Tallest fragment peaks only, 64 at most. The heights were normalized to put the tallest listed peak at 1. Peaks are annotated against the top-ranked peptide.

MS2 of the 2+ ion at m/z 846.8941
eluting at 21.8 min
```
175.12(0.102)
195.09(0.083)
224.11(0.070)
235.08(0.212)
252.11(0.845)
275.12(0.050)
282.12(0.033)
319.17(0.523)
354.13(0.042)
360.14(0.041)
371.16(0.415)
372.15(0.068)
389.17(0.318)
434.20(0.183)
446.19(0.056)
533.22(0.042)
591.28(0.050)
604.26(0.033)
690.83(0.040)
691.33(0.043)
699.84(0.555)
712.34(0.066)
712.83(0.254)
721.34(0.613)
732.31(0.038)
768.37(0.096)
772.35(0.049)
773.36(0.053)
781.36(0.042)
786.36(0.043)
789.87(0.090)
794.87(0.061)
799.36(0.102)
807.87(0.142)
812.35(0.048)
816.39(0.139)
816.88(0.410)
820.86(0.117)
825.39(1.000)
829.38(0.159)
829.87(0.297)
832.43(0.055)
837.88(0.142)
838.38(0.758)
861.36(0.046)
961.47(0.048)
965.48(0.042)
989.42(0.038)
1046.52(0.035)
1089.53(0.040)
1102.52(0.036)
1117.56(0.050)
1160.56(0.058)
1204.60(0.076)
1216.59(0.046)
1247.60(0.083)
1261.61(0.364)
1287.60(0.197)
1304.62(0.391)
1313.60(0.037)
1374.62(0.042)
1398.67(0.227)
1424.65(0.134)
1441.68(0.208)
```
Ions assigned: {"175.12": "y1", "195.09": "int(HG)", "224.11": "a2", "235.08": "b2-NH3", "252.11": "b2", "275.12": "int(HH)", "282.12": "int(HGS)", "319.17": "y3", "371.16": "b3-H2O", "372.15": "b3-NH3", "389.17": "b3", "434.20": "y4", "446.19": "b4", "533.22": "b5", "591.28": "y5", "604.26": "b6", "712.34": "y13-H2O++", "712.83": "y13-NH3++", "721.34": "y13++", "732.31": "b7", "781.36": "y14-NH3++", "789.87": "y14++", "832.43": "y7", "837.88": "prec-H2O++", "838.38": "prec-NH3++", "861.36": "b8", "961.47": "y8", "989.42": "b9", "1089.53": "y9", "1160.56": "y10", "1247.60": "y11", "1287.60": "y12-NH3", "1304.62": "y12", "1374.62": "b12", "1424.65": "y13-NH3", "1441.68": "y13"}
Putative peptide: NHHGSAQEQLR(cit)DGSR
Estimated probability: 0.90
Modifications: citrullination on R11 | Molecular formula: C66H105N27O26 | Calculated monoisotopic mass: 1691.7724 Da | Explained intensity: 60% | Cleavages seen: 13 of 14 | Organism: Homo sapiens | Observed mass: 1691.774 Da | Residues whose order the peaks leave open: G13-S14

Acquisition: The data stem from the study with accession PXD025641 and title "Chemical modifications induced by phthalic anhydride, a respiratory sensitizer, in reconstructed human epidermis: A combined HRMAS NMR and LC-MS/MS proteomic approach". The specimen is from Homo sapiens. Recorded for this sample: material: reconstructed human epidermis. The protease here was trypsin. Instrument = Q Exactive HF.